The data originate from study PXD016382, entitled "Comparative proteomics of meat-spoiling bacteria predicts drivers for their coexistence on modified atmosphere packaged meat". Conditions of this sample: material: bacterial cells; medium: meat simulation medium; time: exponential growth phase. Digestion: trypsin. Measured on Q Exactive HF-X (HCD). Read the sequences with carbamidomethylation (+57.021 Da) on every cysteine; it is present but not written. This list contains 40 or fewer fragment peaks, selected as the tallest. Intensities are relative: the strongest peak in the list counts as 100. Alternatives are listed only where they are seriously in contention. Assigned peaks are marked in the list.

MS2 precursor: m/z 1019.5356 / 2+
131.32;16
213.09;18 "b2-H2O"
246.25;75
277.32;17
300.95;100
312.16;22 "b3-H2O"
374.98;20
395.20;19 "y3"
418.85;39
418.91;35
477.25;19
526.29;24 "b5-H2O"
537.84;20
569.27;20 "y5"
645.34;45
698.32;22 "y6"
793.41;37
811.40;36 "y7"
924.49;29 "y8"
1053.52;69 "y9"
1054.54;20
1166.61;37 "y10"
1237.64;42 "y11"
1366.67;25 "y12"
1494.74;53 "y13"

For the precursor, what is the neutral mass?
Taking the proton mass 1.00728 off the m/z and then multiplying by 2 gives 2037.057 Da.

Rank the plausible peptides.
ETVTLQEAIEILESSGYR
Confidence: near certain

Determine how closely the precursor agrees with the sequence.
That is an error of +14.7 ppm, since the calculated m/z is 1019.5206.

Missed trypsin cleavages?
No.

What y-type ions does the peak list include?
y3, y5, y6, y7, y8, y9, y10, y11, y12 and y13.